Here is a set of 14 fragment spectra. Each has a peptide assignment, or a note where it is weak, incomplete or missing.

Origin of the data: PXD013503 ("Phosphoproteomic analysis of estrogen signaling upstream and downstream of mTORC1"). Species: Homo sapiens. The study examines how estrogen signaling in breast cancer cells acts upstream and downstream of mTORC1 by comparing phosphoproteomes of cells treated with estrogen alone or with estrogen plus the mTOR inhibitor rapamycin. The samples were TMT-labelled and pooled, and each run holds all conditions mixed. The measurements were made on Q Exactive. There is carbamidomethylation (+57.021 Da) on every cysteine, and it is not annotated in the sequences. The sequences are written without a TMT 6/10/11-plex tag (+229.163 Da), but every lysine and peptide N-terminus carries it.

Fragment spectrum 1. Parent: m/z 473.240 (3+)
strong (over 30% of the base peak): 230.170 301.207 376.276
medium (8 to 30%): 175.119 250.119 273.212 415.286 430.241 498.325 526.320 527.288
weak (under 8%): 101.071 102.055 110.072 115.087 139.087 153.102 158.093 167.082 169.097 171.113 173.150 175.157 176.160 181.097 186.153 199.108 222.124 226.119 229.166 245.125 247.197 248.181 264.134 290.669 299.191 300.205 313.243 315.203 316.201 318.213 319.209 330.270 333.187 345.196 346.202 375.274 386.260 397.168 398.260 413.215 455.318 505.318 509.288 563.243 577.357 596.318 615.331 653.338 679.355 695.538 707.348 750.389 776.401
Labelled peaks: intact tag = 230.17 | b_1 = 301.21 | y_4 = 430.24 | b_3 = 526.32 | y_5 = 527.29 | y_1 = 175.12 | a_3 = 498.33 | a_1 = 273.21 | y_6-H3PO4 = 596.32 | b_2 = 398.26 | immonium Q = 101.07 | y_3 = 333.19 | y_1-NH3 = 158.09 | b_3-NH3 = 509.29 | y_2-NH3 = 245.13 | y_4-NH3 = 413.22
Call: APQPTS(ph)PPASR [95%]
Chemical formula: C55[13C]4H98N16[15N]O21P
Observed mass: 1416.698 Da

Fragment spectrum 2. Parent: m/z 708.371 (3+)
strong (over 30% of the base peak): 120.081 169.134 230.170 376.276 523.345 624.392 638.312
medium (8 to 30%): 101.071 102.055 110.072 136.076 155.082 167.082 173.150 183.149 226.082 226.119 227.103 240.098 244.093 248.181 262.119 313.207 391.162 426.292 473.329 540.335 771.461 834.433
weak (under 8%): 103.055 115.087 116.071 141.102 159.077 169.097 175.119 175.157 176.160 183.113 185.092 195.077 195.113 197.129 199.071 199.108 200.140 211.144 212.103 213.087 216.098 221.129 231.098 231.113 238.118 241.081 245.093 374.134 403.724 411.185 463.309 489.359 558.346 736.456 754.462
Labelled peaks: immonium F = 120.08 | y_1 = 376.28 | intact tag = 230.17 | b_3 = 638.31 | internal-PV-CO = 169.13 | y_2 = 523.35 | y_3 = 624.39 | immonium E = 102.06 | b_3-H3PO4 = 540.34 | y_4 = 771.46 | internal-NE = 244.09 | internal-FN = 262.12 | immonium Q = 101.07 | b_5 = 834.43 | internal-NE-H2O = 226.08 | b_2-H3PO4 = 426.29 | internal-FNE = 391.16 | internal-PV = 197.13 | internal-NP = 212.10 | b_5-H3PO4 = 736.46 | internal-NE-CO = 216.10 | b_1 = 411.19
Call: T(ph)LNPVFNEQFTFK [99%]
Chemical formula: C91[13C]8H150N19[15N]2O28P
Observed mass: 2122.091 Da

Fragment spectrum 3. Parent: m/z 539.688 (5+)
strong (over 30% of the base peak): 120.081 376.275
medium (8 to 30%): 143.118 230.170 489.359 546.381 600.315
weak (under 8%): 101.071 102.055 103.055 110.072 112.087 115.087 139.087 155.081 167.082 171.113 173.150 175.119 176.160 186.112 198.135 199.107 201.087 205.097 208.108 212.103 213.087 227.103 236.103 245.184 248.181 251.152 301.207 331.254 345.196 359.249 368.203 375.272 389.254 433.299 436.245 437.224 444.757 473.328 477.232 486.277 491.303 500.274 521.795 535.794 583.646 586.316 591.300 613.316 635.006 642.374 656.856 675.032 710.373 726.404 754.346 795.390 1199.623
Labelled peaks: y_1 = 376.28 | immonium F = 120.08 | internal-GI-CO = 143.12 | intact tag = 230.17 | y_3 = 546.38 | b_8^2 = 600.32 | y_2 = 489.36 | b_6^2 = 500.27 | immonium E = 102.06 | b_7^2 = 535.79 | b_9^2 = 656.86 | b_5^2 = 436.25 | immonium Q = 101.07 | y_10-H3PO4^2 = 642.37 | b_3-NH3 = 613.32 | internal-GI = 171.11 | internal-PG = 155.08 | y_1-NH3 = 359.25 | internal-PN = 212.10 | b_1 = 345.20 | immonium R-NH3 = 112.09 | internal-AE = 201.09 | internal-PNR = 368.20 | internal-GF = 205.10 | b_4-NH3 = 726.40 | b_8 = 1199.62 | y_2^2 = 245.18 | b_2^2 = 251.15
Call: DRELQQAELPNRS(ph)PGFGIK via the M+1 peak [98%]
Chemical formula: C109[13C]8H192N31[15N]2O37P
Observed mass: 2693.404 Da (M+1 peak)

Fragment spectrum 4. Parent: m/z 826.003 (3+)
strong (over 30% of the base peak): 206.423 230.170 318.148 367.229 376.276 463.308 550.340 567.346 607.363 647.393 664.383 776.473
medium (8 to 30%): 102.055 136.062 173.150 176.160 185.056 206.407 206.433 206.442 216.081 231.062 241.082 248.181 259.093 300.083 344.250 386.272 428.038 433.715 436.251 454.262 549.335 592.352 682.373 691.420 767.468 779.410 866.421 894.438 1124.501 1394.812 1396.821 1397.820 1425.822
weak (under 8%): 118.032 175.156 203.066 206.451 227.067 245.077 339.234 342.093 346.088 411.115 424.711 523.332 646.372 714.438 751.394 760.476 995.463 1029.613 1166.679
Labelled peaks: none
Call: unidentified
Observed mass: 2474.987 Da

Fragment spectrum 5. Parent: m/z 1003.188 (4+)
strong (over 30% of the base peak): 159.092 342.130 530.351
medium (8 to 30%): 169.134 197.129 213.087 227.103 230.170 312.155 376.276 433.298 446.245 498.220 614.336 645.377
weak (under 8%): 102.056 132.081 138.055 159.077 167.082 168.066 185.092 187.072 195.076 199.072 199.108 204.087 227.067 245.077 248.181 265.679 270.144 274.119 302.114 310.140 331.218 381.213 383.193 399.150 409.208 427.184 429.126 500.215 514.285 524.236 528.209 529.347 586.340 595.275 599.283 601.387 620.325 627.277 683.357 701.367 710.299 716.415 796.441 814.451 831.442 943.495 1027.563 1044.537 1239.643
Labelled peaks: none
Call: unidentified
Observed mass: 4008.723 Da

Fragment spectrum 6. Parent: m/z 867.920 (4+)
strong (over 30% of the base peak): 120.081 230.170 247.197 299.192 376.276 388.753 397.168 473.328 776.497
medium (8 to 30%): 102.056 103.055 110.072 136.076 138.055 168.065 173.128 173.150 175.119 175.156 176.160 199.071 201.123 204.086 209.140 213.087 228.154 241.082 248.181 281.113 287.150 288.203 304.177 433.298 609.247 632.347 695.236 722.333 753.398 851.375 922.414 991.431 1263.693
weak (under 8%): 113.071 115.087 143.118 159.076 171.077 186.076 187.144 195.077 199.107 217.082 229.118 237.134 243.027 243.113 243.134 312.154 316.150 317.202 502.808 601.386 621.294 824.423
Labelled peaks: none
Call: unknown
Observed mass: 3467.651 Da

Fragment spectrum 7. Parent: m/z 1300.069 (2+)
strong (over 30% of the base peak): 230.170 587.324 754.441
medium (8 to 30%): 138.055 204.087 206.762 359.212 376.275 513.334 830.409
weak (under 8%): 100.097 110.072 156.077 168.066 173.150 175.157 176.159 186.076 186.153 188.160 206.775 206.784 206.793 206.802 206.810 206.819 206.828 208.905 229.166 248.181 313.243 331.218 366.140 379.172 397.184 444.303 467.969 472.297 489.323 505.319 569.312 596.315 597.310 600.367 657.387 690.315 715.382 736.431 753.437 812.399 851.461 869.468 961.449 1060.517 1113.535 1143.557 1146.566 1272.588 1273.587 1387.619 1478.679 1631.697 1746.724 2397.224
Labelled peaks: y_5 = 754.44 | intact tag = 230.17 | b_3 = 587.32 | y_1 = 376.28 | b_5 = 830.41 | b_1 = 359.21 | y_2 = 513.33 | b_2 = 472.30 | a_1 = 331.22 | b_6 = 961.45 | y_5-H2O = 736.43 | y_6 = 869.47 | y_3 = 600.37 | b_13-H3PO4 = 1746.72 | immonium H = 110.07 | b_4 = 715.38 | b_10-H3PO4 = 1387.62 | b_8-H3PO4 = 1143.56 | b_7 = 1060.52 | y_4 = 657.39 | b_9-H3PO4 iso1 = 1273.59 | y_8 = 1113.54 | b_3-H2O = 569.31 | internal-PGSH = 379.17 | b_12-H3PO4 = 1631.70 | b_9-H3PO4 = 1272.59 | a_2 = 444.30 | b_5-H2O = 812.40 | y_6-H2O = 851.46
Call: ELDQDMVT(ph)EDEDDPGSHK via the M+1 peak [99%]
Chemical formula: C98[13C]8H167N24[15N]2O45PS
Observed mass: 2598.123 Da (M+1 peak)

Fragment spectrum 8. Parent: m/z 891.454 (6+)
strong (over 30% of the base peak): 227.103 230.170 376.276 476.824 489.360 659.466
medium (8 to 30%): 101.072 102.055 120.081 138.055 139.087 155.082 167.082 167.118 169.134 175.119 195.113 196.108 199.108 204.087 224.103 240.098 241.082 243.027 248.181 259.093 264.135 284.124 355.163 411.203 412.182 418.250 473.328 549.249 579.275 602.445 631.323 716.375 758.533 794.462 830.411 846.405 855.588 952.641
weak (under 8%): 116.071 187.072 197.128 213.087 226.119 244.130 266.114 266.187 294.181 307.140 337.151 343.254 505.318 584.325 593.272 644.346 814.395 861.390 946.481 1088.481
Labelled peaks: none
Call: unknown
Observed mass: 5342.680 Da

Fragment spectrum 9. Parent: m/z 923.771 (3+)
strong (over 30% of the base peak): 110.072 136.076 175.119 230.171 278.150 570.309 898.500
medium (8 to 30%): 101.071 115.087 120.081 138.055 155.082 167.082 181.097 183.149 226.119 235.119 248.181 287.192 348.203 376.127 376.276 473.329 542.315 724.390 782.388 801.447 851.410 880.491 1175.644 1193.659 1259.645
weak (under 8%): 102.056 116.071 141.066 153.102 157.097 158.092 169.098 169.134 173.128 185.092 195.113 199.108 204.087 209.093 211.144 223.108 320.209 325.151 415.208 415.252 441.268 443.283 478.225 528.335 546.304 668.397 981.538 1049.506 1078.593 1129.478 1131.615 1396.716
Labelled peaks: none
Call: unknown
Observed mass: 2768.291 Da

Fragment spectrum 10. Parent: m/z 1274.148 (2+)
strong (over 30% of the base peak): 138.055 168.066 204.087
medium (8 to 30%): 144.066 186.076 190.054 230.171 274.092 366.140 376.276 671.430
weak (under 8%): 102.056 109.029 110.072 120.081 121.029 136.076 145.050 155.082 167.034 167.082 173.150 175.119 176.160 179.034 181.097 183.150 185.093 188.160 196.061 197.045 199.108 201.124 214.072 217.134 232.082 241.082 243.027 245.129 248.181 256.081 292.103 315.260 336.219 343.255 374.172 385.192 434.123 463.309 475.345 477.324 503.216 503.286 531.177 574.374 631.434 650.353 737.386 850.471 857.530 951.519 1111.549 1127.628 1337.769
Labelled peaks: none
Call: not identified
Observed mass: 2546.281 Da

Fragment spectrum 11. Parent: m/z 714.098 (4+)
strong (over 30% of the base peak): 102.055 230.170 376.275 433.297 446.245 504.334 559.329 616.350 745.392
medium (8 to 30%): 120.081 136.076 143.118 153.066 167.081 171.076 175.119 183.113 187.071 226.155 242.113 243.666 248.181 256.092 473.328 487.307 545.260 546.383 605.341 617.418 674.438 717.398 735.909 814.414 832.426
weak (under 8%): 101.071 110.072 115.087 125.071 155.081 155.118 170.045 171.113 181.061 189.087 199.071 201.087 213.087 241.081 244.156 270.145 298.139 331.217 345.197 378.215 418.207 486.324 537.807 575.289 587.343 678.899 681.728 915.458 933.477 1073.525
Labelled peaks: none
Call: none found
Observed mass: 2852.363 Da

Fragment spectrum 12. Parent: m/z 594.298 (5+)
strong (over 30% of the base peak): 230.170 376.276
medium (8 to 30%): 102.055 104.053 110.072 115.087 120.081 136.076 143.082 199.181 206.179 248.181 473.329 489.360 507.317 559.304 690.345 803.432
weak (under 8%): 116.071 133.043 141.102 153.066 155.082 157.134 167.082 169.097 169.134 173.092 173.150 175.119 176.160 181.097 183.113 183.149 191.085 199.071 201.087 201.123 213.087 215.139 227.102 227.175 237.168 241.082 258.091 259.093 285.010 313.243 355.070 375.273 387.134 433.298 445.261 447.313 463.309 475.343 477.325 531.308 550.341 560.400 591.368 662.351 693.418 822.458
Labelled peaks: none
Call: none found
Observed mass: 2966.454 Da

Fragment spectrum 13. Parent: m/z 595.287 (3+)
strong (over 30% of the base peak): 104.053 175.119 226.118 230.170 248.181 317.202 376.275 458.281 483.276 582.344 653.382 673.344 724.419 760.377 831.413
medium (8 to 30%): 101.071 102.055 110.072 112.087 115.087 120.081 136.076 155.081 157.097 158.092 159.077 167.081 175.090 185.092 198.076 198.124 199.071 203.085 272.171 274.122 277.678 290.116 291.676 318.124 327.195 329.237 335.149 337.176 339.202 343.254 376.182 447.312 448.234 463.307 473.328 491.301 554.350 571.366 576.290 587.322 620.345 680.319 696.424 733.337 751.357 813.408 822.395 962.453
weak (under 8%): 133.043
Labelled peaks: immonium M = 104.05 | intact tag = 230.17 | b_4-H3PO4 = 582.34 | y_5 = 673.34 | b_6-H3PO4 = 724.42 | b_5-H3PO4 = 653.38 | y_1 = 175.12 | internal-PQ = 226.12 | b_3-H3PO4 = 483.28 | y_6 = 760.38 | y_7 = 831.41 | b_1 = 317.20 | b_6 = 822.40 | internal-AM-CO = 175.09 | internal-AM = 203.09 | b_5 = 751.36 | y_3 = 448.23 | immonium Q = 101.07 | y_4 = 576.29 | b_4 = 680.32 | internal-SP-H2O = 167.08 | internal-SP-CO = 157.10 | y_2-NH3 = 318.12 | internal-SP = 185.09 | y_2 = 335.15 | internal-LC = 274.12 | internal-AS = 159.08 | y_1-NH3 = 158.09 | internal-PQ-CO = 198.12 | internal-MAS = 290.12 | immonium R-NH3 = 112.09 | y_5^2 = 337.18 | y_8 = 962.45 | y_7-H2O = 813.41 | internal-PQL = 339.20 | immonium C(cam) = 133.04
Call: SPS(ph)VAAMASPQLCR [95%]
Chemical formula: C68[13C]4H124N20[15N]O25PS2
Observed mass: 1782.839 Da

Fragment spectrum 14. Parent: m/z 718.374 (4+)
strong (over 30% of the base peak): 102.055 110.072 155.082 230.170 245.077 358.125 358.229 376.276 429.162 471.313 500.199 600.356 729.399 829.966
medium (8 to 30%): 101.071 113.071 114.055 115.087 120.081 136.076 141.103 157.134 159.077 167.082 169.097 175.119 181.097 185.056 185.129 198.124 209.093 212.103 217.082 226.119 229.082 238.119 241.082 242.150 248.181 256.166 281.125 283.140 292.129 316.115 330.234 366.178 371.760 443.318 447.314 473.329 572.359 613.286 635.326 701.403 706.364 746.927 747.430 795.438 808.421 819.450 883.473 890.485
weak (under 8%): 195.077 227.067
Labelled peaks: none
Call: no reliable match
Observed mass: 2869.467 Da